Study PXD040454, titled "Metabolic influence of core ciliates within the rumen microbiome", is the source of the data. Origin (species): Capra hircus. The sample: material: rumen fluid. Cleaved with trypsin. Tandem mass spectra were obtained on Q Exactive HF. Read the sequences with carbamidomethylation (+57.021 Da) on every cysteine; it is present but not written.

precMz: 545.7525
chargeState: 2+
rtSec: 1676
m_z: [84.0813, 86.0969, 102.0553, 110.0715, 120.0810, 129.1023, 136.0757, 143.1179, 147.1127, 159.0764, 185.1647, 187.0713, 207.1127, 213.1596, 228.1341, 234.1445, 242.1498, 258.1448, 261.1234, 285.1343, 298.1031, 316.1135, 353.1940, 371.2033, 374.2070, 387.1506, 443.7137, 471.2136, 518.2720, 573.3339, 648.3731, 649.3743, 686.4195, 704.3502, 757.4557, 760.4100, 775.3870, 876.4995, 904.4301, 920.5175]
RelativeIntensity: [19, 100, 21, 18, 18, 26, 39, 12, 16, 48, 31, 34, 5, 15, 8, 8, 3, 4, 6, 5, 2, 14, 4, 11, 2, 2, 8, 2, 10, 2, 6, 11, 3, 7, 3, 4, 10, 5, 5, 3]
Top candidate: DAEAWFHSK (0.99)
Molecular formula: C50H67N13O15
Mass error: +2.3 ppm
Matched intensity: 52%
Backbone bonds with an ion: 7 of 8
Protein: IF rod domain-containing protein (LOC102179515, A0A452FBC7)
Protein positions: 287-295
Measured neutral mass: 1089.490 Da
Order not shown by the fragments: D1-A2
Fragment matches:
m/z 84.0813: imm K-NH3
m/z 102.0553: imm E
m/z 110.0715: imm H
m/z 120.0810: imm F
m/z 129.1023: y1-H2O
m/z 147.1127: y1
m/z 159.0764: a2
m/z 187.0713: b2
m/z 234.1445: y2
m/z 298.1031: b3-H2O
m/z 316.1135: b3
m/z 353.1940: y3-H2O
m/z 371.2033: y3
m/z 387.1506: b4
m/z 443.7137: y7-H2O²⁺
m/z 471.2136: internal WFH
m/z 518.2720: y4
m/z 704.3502: y5
m/z 775.3870: y6
m/z 904.4301: y7